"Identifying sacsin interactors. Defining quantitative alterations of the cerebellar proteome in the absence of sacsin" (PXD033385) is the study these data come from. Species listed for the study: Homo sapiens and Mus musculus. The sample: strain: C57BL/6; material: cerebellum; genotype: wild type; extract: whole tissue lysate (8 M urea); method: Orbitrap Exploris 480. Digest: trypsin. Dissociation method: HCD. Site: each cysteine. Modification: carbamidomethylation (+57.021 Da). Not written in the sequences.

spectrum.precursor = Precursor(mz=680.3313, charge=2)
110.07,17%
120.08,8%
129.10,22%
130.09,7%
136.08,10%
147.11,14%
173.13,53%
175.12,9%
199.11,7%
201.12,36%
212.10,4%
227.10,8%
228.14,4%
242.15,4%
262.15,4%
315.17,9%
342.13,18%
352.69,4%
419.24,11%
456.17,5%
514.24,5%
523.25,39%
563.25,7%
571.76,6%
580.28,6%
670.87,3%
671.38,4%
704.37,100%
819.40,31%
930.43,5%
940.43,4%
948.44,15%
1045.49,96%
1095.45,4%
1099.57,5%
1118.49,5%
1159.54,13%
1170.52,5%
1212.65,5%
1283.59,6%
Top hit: SLNPEDPSTPFR
Match probability: 99%
Modified residues: none
Monoisotopic mass: 1358.6466 Da
Error: +1.0 ppm
Intensity explained: 80%
Taxon: Mus musculus
Precursor neutral mass: 1358.648 Da
Order not fixed by the main ion series: S1-L2, P7-T9, P10-F11
Fragment ions:
- y_6, 704.37
- y_9, 1045.49
- a_2, 173.13
- y_9^2, 523.25
- b_2, 201.12
- y_7, 819.40
- internal-PED, 342.13
- y_8, 948.44
- y_10, 1159.54
- y_3, 419.24
- b_3, 315.17
- y_1, 175.12
- internal-PE, 227.10
- Imm-F, 120.08
- internal-TP, 199.11
- y_10^2, 580.28
- y_10-17^2, 571.76
- internal-NPED, 456.17
- y_9-18^2, 514.24
- y_8-18, 930.43
- internal-NP, 212.10
- internal-LN, 228.14
- y_6^2, 352.69